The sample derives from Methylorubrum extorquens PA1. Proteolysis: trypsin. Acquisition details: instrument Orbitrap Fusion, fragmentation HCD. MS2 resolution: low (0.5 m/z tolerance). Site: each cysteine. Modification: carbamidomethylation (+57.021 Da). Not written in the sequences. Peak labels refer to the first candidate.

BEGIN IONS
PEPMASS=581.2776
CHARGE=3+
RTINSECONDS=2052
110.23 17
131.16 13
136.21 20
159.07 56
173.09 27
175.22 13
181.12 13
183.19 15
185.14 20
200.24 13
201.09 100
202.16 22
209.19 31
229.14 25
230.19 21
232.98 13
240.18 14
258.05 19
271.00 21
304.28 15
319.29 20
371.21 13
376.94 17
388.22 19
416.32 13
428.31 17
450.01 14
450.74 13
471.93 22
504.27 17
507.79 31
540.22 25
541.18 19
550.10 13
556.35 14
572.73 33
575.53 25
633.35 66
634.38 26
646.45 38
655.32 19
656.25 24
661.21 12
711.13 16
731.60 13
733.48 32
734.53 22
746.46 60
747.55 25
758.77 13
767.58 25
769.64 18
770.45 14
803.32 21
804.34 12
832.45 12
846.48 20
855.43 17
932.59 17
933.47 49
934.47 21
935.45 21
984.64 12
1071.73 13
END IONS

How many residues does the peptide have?
The peptide is 15 residues long.

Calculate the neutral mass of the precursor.
Result 1740.811 Da; calc: (m/z − 1.00728) × 3.

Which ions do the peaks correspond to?
175.22 [y1] | 540.22 [y4] | 655.32 [y5] | 855.43 [y7] | 428.31 [y7(2+)] | 646.45 [y11(2+)] | 711.13 [y12(2+)] | 767.58 [y13(2+)] | 803.32 [y14(2+)] | 209.19 [b2] | 181.12 [a2] | 575.53 [precursor-18(3+)] | 136.21 [Imm-Y]

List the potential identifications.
{"HALEGYSESLDHEVR": "99%"}

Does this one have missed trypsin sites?
There are none.

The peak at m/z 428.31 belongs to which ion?
The identity of the m/z 428.31 peak is y7(2+): the last 7 residues (SLDHEVR), charge 2+.

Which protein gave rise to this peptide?
Putative short-chain dehydrogenase/reductase SDR (TK0001_4761, A0A2N9AVI7), residues 151 to 165.

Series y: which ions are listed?
y1, y4, y5, y7, y11, y12, y13 and y14.